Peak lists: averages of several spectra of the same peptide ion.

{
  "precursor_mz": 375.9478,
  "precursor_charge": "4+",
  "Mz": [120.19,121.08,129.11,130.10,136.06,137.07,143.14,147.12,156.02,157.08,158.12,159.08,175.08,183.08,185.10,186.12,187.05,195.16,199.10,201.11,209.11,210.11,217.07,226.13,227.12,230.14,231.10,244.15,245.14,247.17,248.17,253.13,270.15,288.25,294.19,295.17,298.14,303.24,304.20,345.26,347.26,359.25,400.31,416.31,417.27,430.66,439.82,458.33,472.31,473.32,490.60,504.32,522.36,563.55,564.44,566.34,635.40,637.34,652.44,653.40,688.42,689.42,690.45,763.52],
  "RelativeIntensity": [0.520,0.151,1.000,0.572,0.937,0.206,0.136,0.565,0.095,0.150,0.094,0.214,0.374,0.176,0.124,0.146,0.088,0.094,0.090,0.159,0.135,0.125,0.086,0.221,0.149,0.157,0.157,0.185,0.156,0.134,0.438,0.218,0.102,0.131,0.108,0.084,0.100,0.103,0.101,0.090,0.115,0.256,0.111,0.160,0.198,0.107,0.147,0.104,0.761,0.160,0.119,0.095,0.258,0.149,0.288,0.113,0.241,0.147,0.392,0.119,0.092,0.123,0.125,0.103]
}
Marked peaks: 147.12 is y1; 248.17 is y2; 347.26 is y3; 270.15 is b2; 472.31 is b4; 635.40 is b5; 763.52 is b6; 439.82 is b7++; 504.32 is b8++; 129.11 is y1-H2O; 120.19 is immonium F; 136.06 is immonium Y; 473.32 is b4 isotope
Assignment: LRSDYKDEFVTK, confident, 99%
Mods: none; Molecular formula: C67H105N17O22; Calculated monoisotopic mass: 1499.7620 Da; Matched intensity: 39%

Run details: Source species: Zea mays. Note that fragmentation was by HCD. Fragment tolerance: 0.5 m/z.